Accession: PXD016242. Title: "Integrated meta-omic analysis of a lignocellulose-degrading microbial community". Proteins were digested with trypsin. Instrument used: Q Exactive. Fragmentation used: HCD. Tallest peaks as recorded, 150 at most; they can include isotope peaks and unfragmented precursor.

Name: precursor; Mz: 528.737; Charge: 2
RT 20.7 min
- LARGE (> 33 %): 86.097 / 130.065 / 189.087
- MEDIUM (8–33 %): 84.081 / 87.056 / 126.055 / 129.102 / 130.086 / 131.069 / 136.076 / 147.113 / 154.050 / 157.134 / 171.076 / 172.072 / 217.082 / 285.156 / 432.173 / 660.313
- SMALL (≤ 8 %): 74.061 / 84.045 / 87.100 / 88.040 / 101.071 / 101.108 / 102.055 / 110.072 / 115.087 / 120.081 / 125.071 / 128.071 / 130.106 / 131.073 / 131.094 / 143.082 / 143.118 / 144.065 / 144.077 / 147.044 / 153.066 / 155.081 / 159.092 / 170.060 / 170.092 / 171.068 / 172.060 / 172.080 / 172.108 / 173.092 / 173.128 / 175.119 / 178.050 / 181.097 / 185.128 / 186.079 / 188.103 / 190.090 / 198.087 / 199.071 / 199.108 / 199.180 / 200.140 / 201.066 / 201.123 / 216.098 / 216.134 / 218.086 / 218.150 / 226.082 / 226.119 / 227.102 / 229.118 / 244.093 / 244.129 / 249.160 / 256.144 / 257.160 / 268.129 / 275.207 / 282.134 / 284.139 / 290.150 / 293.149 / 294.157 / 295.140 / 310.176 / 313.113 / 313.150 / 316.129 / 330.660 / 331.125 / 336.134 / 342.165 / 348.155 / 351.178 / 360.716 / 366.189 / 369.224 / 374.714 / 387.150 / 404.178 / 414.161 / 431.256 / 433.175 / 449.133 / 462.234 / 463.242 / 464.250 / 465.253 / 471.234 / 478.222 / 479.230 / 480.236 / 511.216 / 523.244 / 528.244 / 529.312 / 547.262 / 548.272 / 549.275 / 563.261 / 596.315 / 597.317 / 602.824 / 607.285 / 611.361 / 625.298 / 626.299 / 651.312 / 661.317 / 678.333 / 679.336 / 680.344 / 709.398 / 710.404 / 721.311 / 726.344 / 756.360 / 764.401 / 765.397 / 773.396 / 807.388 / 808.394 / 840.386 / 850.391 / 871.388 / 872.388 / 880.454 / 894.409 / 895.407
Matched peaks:
147.113,y1
310.176,y2
625.298,y4
313.150,y4^2
726.344,y5
840.386,y6
217.082,b2
331.125,b3
432.173,b4
129.102,y1-H2O
130.086,y1-NH3
293.149,y2-NH3
607.285,y4-H2O
199.071,b2-H2O
313.113,b3-H2O
414.161,b4-H2O
511.216,b5-H2O
189.087,a2
404.178,a4
74.061,immonium T
84.045,immonium E-H2O
84.081,immonium K-NH3
87.056,immonium N
101.108,immonium K
102.055,immonium E
136.076,immonium Y
159.092,immonium W
130.106,y1-H2O 13C
190.090,a2 13C
218.086,b2 13C
433.175,b4 13C
626.299,y4 13C
Peptide candidates:
1) SENTPW(diox)YK [90%]
Molecular formula: C47H65N11O17
Monoisotopic mass: 1055.4560 Da
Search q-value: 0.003
Source protein: Elongation factor 1-alpha (tuf, O27132)
Protein positions: 186-193
Taxon: Methanothermobacter thermautotrophicus
Observed mass: 1055.459 Da
Order taken from the database: S1-E2, P5-W6